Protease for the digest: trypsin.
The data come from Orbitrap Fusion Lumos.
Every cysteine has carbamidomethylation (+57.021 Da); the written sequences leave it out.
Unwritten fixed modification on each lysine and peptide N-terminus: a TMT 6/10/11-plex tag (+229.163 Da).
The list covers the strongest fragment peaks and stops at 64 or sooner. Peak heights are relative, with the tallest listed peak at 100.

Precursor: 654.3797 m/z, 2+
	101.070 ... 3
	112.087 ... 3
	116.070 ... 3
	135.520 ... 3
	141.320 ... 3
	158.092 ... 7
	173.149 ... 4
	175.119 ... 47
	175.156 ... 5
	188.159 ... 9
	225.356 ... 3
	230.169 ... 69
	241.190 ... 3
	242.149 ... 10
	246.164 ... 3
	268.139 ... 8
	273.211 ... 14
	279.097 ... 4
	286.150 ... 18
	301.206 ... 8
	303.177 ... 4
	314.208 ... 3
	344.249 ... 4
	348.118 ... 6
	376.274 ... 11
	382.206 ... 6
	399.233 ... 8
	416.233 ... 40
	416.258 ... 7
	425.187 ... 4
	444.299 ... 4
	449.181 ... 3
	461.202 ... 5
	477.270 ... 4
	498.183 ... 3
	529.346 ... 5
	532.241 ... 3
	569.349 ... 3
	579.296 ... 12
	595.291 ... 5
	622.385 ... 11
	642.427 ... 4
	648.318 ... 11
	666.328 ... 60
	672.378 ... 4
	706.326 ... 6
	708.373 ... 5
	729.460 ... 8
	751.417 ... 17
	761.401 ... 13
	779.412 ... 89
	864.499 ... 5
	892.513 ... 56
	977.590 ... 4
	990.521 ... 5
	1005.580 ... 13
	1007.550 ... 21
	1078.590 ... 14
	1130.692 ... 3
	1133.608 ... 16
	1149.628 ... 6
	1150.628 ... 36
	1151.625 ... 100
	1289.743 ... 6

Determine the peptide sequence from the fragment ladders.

From precursor m/z 654.3797 and charge 2+, the neutral mass comes to 1306.745 Da.

For the y series, read from the C-terminus and start from water plus a proton (19.018):
y1 175.119: +156.101 = R
y2 303.177: +128.058 = Q
y3 416.258: +113.081 = L/I
y4 529.346: +113.088 = L/I
y5 642.427: +113.081 = L/I
y6 729.460: +87.033 = S
y8 1007.550: +278.090 = a gap that may be D + Y, or F + M, or M + M(+15.99) (this step gives no order)
Last y ion to MH+: 300.20 = A with the terminal +229.16

The b ions, taken from the N-terminus, build up from a proton (1.007):
b1 301.206: +300.199 = A with the terminal +229.16
b2 416.233: +115.027 = D
b3 579.296: +163.063 = Y
b4 666.328: +87.032 = S
b5 779.412: +113.084 = L/I
b7 1005.580: +226.168 = a mass that would fit L/I + L/I
Interval from the last b ion to the full peptide (MH+ less H2O): 284.16 = a gap that may be Q + R (this step gives no order)

The spectrum matches ADYSLILQR, whose calculated mass is 1306.745 Da. Caveat: nothing in these steps tells L from I.

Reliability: confident
Ion assignments: imm. Q = 101.070, imm. R-NH3 = 112.087, y_1-NH3 = 158.092, y_1 = 175.119, cleaved tag = 230.169, LQ internal = 242.149, a_1 = 273.211, DY internal = 279.097, y_2-NH3 = 286.150, b_1 = 301.206, y_2 = 303.177, SLI internal = 314.208, y_3-NH3 = 399.233, b_2 = 416.233, y_3 = 416.258, YSLI internal = 477.270, y_4 = 529.346, b_3 = 579.296, y_5 = 642.427, b_4-H2O = 648.318, b_4 = 666.328, y_6 = 729.460, a_5 = 751.417, b_5-H2O = 761.401, b_5 = 779.412, a_7 = 977.590, y_8-NH3 = 990.521, b_7 = 1005.580, y_8 = 1007.550